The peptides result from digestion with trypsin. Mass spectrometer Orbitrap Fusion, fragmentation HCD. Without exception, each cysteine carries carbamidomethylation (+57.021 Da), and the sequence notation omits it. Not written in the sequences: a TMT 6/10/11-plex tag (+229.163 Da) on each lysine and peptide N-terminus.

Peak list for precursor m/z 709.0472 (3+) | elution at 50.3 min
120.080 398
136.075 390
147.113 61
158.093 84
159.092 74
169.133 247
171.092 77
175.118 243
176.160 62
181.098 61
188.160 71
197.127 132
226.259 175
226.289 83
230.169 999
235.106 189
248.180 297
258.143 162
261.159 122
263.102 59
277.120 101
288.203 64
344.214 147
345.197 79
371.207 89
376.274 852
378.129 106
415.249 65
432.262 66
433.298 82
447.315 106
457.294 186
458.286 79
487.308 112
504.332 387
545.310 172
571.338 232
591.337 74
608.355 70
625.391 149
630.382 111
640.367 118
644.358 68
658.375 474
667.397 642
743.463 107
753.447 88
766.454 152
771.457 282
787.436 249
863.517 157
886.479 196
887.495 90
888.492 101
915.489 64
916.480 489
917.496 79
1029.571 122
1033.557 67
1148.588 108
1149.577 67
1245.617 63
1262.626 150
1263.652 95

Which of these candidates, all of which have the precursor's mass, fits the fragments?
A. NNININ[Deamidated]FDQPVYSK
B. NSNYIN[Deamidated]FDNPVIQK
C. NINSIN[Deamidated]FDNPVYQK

C. Matched b and y ion counts: 3 for A, 3 for B and 15 for C.

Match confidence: 99%
Fragment assignments: 230.169: intact tag, 376.274: y1, 667.397: y3, 658.375: b4, 120.080: immonium F, 136.075: immonium Y, 504.332: y2, 771.457: b5, 169.133: internal PV-CO, 571.338: b3, 886.479: b6, 235.106: internal N[Deamidated]F-CO, 457.294: b2, 863.517: y5, 766.454: y4, 1262.626: b9, 344.214: b1, 197.127: internal PV, 640.367: b4-H2O, 487.308: y2-NH3, 1148.588: b8, 743.463: a5, 378.129: internal N[Deamidated]FD, 753.447: b5-H2O, 1033.557: b7, 432.262: y5(2+), 1245.617: b9-NH3, 263.102: internal N[Deamidated]F